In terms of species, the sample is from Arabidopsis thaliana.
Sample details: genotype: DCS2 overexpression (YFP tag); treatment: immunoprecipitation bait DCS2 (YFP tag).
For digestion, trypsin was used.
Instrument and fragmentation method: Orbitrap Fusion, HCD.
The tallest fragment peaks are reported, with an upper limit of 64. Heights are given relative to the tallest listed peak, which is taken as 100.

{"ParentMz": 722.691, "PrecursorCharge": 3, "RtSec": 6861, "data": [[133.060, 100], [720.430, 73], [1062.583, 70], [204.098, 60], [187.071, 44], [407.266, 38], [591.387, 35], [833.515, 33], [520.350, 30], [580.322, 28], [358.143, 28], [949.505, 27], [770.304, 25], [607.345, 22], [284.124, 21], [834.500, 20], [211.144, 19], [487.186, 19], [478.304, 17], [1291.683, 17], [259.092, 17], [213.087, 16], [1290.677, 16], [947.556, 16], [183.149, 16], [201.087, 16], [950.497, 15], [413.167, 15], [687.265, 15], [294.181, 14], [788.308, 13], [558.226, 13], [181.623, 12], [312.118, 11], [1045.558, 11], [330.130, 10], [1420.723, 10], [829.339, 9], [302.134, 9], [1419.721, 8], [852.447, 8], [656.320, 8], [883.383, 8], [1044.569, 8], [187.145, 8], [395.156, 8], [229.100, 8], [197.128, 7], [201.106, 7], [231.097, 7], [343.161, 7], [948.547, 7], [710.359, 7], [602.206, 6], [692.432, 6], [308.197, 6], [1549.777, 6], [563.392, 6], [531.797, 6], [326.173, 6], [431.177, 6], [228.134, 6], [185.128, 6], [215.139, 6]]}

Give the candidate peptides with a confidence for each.
* IPPVLAELNDPMEEAETIAN (0.99)

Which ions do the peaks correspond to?
m/z 133.060: y1
m/z 183.149: a2
m/z 185.128: int(LA)
m/z 187.071: y2-NH3
m/z 187.145: int(TI-CO)
m/z 197.128: int(PV)
m/z 201.087: int(AE)
m/z 201.106: int(PM-CO)
m/z 204.098: y2
m/z 211.144: b2
m/z 213.087: int(DP)
m/z 215.139: int(TI)
m/z 228.134: int(LN)
m/z 229.100: int(PM)
m/z 231.097: int(ET)
m/z 259.092: int(EE)
m/z 284.124: int(AET-H2O)
m/z 294.181: int(PPV)
m/z 302.134: int(AET)
m/z 308.197: b3
m/z 312.118: int(EEA-H2O)
m/z 330.130: int(EEA)
m/z 343.161: int(LND)
m/z 358.143: int(PME)
m/z 407.266: b4
m/z 431.177: int(EAET)
m/z 478.304: int(PPVLA)
m/z 487.186: int(PMEE)
m/z 520.350: b5
m/z 558.226: int(PMEEA)
m/z 563.392: a6
m/z 591.387: b6
m/z 607.345: int(PPVLAE)
m/z 687.265: int(PMEEAE)
m/z 692.432: a7
m/z 720.430: b7
m/z 833.515: b8
m/z 947.556: b9
m/z 1044.569: b10-H2O
m/z 1045.558: b10-NH3
m/z 1062.583: b10
m/z 1290.677: b12
m/z 1291.683: b12 iso1
m/z 1419.721: b13
m/z 1420.723: b13 iso1

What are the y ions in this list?
y1 and y2.